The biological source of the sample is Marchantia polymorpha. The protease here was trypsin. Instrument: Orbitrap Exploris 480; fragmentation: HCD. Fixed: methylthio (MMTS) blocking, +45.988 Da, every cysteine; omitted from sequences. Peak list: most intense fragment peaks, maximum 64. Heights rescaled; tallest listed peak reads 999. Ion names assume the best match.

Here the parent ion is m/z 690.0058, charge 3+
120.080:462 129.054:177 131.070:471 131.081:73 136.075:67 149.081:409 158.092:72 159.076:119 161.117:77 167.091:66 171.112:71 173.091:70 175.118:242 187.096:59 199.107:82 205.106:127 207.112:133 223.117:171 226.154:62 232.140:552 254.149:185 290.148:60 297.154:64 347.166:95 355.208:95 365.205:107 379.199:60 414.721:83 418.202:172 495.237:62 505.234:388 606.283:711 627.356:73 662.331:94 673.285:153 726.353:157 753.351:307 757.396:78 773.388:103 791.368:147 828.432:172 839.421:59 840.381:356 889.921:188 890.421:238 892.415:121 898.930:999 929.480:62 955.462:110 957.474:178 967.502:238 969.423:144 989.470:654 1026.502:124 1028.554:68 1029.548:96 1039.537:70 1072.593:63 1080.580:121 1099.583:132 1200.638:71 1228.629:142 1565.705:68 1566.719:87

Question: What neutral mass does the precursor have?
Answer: Take the m/z, subtract 1.00728, multiply what remains by 3, and you get 2066.996 Da.

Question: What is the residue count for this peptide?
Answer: Residues: 20.

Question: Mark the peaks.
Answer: y1 +R at 175.12, y2 +G at 232.14, y3 +D at 347.17, y4 +A at 418.20, y5 +S at 505.23, y6 +T at 606.28, y7 +F at 753.35, y8 +S at 840.38, y9 +E at 969.42, y17^2+ at 898.93, y18^2+ +L at 955.46, b2 +AS at 159.08, b10 at 1028.55, b11 +A at 1099.58, b12 +E at 1228.63, y1-NH3 at 158.09, y15-NH3^2+ at 791.37, y17-H2O^2+ at 889.92, y17-NH3^2+ at 890.42, b3-H2O at 254.15, b15-H2O^2+ at 773.39, a2 at 131.08, a12 at 1200.64, PT-CO internal at 171.11, PT internal at 199.11, PTR internal at 355.21, imm. F at 120.08

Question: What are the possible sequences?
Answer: ASLPTRPTGFAESFTSADGR (confidence 0.99)

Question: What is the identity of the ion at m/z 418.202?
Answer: m/z 418.202: y4, the last 4 residues (ADGR), charge 1+.

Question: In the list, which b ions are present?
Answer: b2, b10, b11 and b12.